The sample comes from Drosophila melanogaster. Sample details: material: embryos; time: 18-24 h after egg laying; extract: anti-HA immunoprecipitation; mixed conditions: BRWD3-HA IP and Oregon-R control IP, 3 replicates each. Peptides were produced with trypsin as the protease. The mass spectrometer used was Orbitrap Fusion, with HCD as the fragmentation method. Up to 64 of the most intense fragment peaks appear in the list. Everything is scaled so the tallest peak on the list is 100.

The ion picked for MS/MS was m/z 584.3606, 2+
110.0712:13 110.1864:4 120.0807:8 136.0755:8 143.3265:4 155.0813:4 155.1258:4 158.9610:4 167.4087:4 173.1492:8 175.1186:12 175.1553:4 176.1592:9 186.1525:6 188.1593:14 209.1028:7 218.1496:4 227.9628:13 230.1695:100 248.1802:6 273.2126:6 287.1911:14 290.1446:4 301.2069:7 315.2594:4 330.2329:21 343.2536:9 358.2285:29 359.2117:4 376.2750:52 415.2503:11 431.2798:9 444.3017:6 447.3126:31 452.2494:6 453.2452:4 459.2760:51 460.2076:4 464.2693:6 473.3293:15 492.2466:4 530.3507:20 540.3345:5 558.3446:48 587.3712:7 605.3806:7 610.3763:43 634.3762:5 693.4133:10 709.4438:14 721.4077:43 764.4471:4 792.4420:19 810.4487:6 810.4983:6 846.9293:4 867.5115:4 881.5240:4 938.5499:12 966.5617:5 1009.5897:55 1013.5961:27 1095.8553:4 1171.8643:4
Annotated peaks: 376.2750 y1, 447.3126 y2, 610.3763 y3, 709.4438 y4, 810.4983 y5, 881.5240 y6, 287.1911 b1, 358.2285 b2, 459.2760 b3, 558.3446 b4, 721.4077 b5, 792.4420 b6, 540.3345 b4-H2O, 330.2329 a2, 431.2798 a3, 530.3507 a4, 693.4133 a5, 764.4471 a6, 136.0755 immonium Y, 230.1695 whole tag
Putative peptide: [TMT6plex]-GATVYAK[TMT6plex] [0.99]
Molecular formula: C48[13C]8H92N10[15N]2O14 | Mass error: +0.1 ppm | Matched intensity: 60% | Bond coverage: 6 of 6 | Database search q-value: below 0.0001 | Residues the ladder does not order: none